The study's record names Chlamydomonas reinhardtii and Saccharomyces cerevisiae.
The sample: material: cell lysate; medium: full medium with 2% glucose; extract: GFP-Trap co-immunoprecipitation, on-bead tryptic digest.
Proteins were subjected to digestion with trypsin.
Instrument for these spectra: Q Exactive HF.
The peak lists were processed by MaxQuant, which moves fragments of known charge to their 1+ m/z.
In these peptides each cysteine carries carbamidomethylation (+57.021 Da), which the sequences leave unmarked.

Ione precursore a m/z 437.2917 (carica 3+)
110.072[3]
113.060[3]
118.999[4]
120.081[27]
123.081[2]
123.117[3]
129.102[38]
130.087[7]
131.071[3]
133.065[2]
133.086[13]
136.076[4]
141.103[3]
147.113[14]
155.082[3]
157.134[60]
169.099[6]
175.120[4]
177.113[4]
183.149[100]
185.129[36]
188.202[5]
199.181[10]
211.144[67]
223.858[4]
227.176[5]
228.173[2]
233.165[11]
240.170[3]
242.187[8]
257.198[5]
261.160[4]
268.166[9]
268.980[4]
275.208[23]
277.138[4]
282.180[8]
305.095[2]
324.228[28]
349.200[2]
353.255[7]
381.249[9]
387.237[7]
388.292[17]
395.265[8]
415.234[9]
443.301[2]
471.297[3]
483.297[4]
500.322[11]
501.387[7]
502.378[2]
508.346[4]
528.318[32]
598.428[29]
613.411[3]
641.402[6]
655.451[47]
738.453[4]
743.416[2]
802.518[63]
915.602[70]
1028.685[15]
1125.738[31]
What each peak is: 147.113 [y(1)+], 275.208 [y(2)+], 388.292 [y(3)+], 598.428 [y(5)+], 655.451 [y(6)+], 802.518 [y(7)+], 915.602 [y(8)+], 1028.685 [y(9)+], 1125.738 [y(10)+], 185.129 [b(2)+], 282.180 [b(3)+], 395.265 [b(4)+], 508.346 [b(5)+], 129.102 [y(1)-H2O+], 130.087 [y(1)-NH3+], 257.198 [y(2)-H2O+], 157.134 [a(2)+], 141.103 [AP-CO internal], 155.082 [GP internal], 169.099 [AP internal], 183.149 [PI-CO internal], 199.181 [IL-CO internal], 211.144 [PI internal], 227.176 [IL internal], 233.165 [LF-CO internal], 242.187 [IK internal], 261.160 [LF internal], 268.166 [GPL internal], 324.228 [PIL internal], 381.249 [GPLI internal], 415.234 [LFGP internal], 471.297 [PILF internal], 528.318 [PILFG internal], 120.081 [imm. F]
ID: IAPILFGPLIKK
Est. probability: 99%
Molecular formula: C66H112N14O13
Calculated monoisotopic mass: 1308.8533 Da
Error: -0.0 ppm
Bond coverage: 9 of 11
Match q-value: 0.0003
Protein: Serine/threonine-protein phosphatase 4 regulatory subunit 3 (PSY2, P40164)
Location: 576-587
Protein's organism: Saccharomyces cerevisiae